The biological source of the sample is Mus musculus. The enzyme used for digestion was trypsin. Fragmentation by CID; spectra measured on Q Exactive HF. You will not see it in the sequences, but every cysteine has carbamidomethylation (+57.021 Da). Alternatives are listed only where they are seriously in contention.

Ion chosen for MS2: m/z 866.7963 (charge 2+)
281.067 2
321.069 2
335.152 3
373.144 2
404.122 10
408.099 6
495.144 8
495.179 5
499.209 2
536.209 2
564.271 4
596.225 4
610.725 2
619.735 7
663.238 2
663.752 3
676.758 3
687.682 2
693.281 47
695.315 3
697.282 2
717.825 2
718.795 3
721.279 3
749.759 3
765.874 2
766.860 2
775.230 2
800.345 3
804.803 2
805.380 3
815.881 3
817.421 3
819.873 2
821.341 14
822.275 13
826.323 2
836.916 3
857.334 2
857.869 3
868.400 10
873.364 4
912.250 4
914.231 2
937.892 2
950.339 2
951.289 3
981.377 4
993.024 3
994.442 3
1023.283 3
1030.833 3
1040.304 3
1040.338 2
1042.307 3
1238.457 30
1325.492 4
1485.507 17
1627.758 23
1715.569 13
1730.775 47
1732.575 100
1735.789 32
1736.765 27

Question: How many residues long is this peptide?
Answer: 13 residues.

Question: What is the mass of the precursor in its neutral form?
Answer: A neutral mass of 1731.578 Da follows from (m/z − 1.00728) × 2.

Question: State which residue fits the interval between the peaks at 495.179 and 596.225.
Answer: The gap comes to 101.046. The residue that fits is threonine (T), residue mass 101.048.

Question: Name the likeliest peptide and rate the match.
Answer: SCCSPCCQPTCCR - 0.99

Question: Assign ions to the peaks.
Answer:
- 335.15: y(2)
- 495.18: y(3)
- 596.23: y(4)
- 693.28: y(5)
- 821.34: y(6)
- 981.38: y(7)
- 1238.46: y(9)
- 619.74: y(9)^2
- 1325.49: y(10)
- 663.24: y(10)^2
- 1485.51: y(11)
- 408.10: b(3)
- 912.25: b(7)
- 1040.30: b(8)
- 610.73: y(9)-18^2
- 1023.28: b(8)-17
- 1732.58: p

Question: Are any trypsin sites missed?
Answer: No.

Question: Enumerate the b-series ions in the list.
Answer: b3, b7 and b8.

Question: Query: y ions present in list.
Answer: y2, y3, y4, y5, y6, y7, y9, y10 and y11.

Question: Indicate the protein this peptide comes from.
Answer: Keratin associated protein 9-21 (Krtap9-21, A2A4M2), residues 4 to 16; number of other genes with the same peptide: 3.